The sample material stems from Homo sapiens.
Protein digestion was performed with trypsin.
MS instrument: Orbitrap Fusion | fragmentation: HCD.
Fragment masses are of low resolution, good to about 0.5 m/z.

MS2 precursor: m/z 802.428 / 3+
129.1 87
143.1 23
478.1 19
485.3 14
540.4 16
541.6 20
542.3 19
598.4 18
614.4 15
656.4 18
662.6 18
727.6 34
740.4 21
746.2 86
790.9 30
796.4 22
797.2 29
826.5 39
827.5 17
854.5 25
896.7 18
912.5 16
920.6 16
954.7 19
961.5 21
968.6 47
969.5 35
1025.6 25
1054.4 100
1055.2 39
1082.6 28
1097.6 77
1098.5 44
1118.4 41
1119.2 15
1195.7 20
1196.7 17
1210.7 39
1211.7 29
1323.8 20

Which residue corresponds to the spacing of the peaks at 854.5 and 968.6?
The interval measures 114.1 and matches asparagine (N), residue mass 114.0.

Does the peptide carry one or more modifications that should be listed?
No modification to report.

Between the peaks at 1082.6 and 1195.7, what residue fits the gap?
The residue mass of leucine or isoleucine (L/I) is 113.1, which matches the gap of 113.1.

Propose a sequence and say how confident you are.
GIKGEEIVQQLIENSTTFRDK, 99%

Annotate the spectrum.
129.1 is y1-H2O | 143.1 is a2 | 478.1 is b9(2+) | 485.3 is b5 | 598.4 is b11(2+) | 614.4 is b6 | 662.6 is y11(2+) | 727.6 is b7 | 746.2 is y19(3+) | 790.9 is y13(2+) | 796.4 is precursor-H2O(3+) | 826.5 is b8 | 827.5 is b8 13C | 854.5 is y7 | 896.7 is y15(2+) | 954.7 is b9 | 968.6 is y8 | 969.5 is y8 13C | 1025.6 is y17(2+) | 1054.4 is y18(2+) | 1082.6 is b10 | 1097.6 is y9 | 1098.5 is y9 13C | 1118.4 is y19(2+) | 1195.7 is b11 | 1196.7 is b11 13C | 1210.7 is y10 | 1211.7 is y10 13C | 1323.8 is y11

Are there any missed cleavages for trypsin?
Total missed: 2 (after K3 and R19).